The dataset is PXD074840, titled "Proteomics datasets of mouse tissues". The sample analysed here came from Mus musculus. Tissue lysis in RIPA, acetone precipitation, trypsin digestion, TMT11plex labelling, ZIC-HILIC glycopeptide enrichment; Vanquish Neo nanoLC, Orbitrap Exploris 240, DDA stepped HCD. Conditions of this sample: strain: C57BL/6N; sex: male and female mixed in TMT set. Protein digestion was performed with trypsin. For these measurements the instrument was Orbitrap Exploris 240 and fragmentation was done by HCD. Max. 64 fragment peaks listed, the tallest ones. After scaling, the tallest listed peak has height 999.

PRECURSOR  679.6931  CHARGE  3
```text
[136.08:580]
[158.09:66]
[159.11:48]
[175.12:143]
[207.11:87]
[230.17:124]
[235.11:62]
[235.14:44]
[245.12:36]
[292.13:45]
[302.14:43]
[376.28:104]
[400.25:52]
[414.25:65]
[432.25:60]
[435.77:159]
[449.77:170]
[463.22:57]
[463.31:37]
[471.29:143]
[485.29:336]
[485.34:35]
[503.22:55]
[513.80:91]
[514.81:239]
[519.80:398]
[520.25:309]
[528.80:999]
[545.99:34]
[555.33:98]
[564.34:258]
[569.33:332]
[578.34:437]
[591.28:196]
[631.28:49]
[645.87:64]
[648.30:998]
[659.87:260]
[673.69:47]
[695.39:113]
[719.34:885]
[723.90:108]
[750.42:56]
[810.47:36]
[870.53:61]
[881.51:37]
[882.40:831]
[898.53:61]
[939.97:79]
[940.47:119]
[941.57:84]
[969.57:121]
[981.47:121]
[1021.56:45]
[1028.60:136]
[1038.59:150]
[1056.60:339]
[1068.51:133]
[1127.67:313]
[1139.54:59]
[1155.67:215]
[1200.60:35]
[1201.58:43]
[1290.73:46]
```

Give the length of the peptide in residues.
Length: 20 residues.

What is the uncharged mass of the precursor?
2036.057 Da, the result of (m/z minus 1.00728) times 3.

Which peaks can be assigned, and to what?
528.80 b9++, 648.30 y8+, 719.34 y9+, 882.40 y10+, 136.08 imm. Y, 578.34 b10++, 519.80 b9-H2O++, 1056.60 b9+, 485.29 b8++, 569.33 b10-H2O++, 1127.67 a10+, 520.25 y6+, 659.87 b11++, 1155.67 b10+, 591.28 y7+, 449.77 b7++, 1038.59 b9-H2O+, 175.12 y1+, 1028.60 a9+, 1068.51 y12+, 230.17 whole tag, 969.57 b8+, 981.47 y11+, 695.39 b12++, 723.90 b13++, 207.11 int(YA-CO), 941.57 a8+, 158.09 y1-NH3+, 414.25 b6++, 235.11 int(YA), 898.53 b7+, 870.53 a7+, 1139.54 y13+, 463.22 y5+, 503.22 y6-NH3+, 631.28 y8-NH3+, 673.69 p-H2O+++, 292.13 int(YAG), 302.14 y3-NH3+, 881.51 b7-NH3+, 245.12 y2-NH3+, 810.47 b6-NH3+, 485.34 b2+

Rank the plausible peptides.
{"[+229.1629]-VRPASSAASVYAGAGGSGSR": "99%"}

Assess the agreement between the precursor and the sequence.
Theory gives m/z 679.6940; the error is then -1.3 ppm.